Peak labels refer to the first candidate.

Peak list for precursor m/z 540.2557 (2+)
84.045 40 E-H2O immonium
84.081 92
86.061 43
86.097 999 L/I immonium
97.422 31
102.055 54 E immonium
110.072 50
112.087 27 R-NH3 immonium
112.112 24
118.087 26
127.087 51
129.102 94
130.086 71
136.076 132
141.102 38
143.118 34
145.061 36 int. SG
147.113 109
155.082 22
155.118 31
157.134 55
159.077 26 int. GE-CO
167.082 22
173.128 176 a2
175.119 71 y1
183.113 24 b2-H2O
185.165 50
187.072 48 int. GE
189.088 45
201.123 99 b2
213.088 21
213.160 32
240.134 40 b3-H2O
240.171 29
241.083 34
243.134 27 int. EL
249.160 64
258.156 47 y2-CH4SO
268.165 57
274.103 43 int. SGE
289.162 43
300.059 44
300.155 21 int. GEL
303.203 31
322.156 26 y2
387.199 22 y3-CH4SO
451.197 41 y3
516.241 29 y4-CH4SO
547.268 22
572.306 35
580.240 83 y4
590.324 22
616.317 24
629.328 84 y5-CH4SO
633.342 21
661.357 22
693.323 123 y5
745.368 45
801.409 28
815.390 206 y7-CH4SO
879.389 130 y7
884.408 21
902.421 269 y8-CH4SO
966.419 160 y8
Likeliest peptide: ISGELEEM[+15.9949]R
Confidence in the match: 0.99
Calculated monoisotopic mass: 1078.4965 Da | Precursor error: +0.3 ppm | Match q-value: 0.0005 | Source protein: Nesprin-3 (Syne3, Q4FZC9) | Residues: 298-306 | Taxon: Mus musculus | Stretches of unproven order: G3-E4

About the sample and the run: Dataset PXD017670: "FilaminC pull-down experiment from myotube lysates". The study's record names Homo sapiens and Mus musculus. Sample details: strain: C2 myotubes; material: myotube lysate pull-down eluate (gel band). enzyme=trypsin. What were the spectra measured on? Q Exactive. Where isotope peaks gave a fragment's charge, it was converted to its singly charged m/z.